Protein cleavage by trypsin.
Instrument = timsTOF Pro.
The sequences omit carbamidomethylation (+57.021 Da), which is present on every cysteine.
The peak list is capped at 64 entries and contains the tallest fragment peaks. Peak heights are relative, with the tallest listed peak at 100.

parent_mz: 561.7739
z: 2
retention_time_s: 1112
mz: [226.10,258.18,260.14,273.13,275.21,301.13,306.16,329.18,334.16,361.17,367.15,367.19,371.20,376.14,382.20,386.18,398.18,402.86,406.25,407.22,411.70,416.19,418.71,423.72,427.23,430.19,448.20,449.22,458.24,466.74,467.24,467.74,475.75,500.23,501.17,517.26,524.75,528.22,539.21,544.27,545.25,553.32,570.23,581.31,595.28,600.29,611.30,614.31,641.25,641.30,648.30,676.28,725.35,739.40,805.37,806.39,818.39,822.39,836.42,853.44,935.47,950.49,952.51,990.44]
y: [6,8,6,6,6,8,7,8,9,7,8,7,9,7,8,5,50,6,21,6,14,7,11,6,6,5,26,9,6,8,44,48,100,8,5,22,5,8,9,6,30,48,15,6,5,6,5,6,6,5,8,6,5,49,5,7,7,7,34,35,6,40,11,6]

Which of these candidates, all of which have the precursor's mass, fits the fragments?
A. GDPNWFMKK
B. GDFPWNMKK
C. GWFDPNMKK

Best fit: A
Count the b and y ions that match: 9 for A, 4 for B and 2 for C.

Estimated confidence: very strong
Annotation: 258.18 y2-NH3, 260.14 internal MK, 275.21 y2, 306.16 internal WF-CO, 334.16 internal WF, 398.18 internal PNW, 406.25 y3, 418.71 y6-NH3^2+, 427.23 y6^2+, 467.24 y7-NH3^2+, 467.74 y7-NH3^2+ 13C, 475.75 y7^2+, 524.75 y8-NH3^2+, 553.32 y4, 570.23 b5, 739.40 y5, 836.42 y6-NH3, 853.44 y6, 950.49 y7